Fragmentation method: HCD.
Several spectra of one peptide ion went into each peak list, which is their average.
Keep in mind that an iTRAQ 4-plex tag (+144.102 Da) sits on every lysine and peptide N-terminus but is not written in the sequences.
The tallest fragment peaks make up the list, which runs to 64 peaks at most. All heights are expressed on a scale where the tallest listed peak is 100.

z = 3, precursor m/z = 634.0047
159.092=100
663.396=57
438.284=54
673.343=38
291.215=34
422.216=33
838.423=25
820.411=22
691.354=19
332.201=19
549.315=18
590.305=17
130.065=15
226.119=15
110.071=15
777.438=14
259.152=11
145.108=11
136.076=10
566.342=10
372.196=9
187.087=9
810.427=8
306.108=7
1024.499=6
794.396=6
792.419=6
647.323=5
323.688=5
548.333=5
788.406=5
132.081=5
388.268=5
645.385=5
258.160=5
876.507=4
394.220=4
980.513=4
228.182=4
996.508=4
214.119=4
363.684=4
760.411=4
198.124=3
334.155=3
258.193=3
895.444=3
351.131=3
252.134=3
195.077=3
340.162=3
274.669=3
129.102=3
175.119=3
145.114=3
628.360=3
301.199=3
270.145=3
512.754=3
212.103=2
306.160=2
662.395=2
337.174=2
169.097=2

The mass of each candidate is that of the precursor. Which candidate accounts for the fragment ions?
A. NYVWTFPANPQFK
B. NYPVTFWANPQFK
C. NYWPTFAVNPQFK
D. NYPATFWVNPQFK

Candidate D: NYPATFWVNPQFK.

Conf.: firm
Peak assignments: {"136.076": "immonium Y", "145.108": "tag ion", "159.092": "immonium W", "169.097": "internal PA", "198.124": "internal PQ-CO", "212.103": "internal NP", "214.119": "internal VN", "226.119": "internal PQ", "252.134": "internal PAT-H2O", "259.152": "b1", "270.145": "internal PAT", "291.215": "y1", "306.160": "internal FW-CO", "323.688": "y4-NH3²⁺", "332.201": "y4²⁺", "334.155": "internal FW", "340.162": "internal NPQ", "394.220": "a2", "422.216": "b2", "438.284": "y2", "548.333": "y3-H2O", "549.315": "y3-NH3", "566.342": "y3", "590.305": "b4", "645.385": "y4-H2O", "663.396": "y4", "673.343": "b5-H2O", "691.354": "b5", "760.411": "y5-NH3", "777.438": "y5", "810.427": "a6", "820.411": "b6-H2O", "838.423": "b6", "876.507": "y6", "996.508": "a7", "1024.499": "b7"}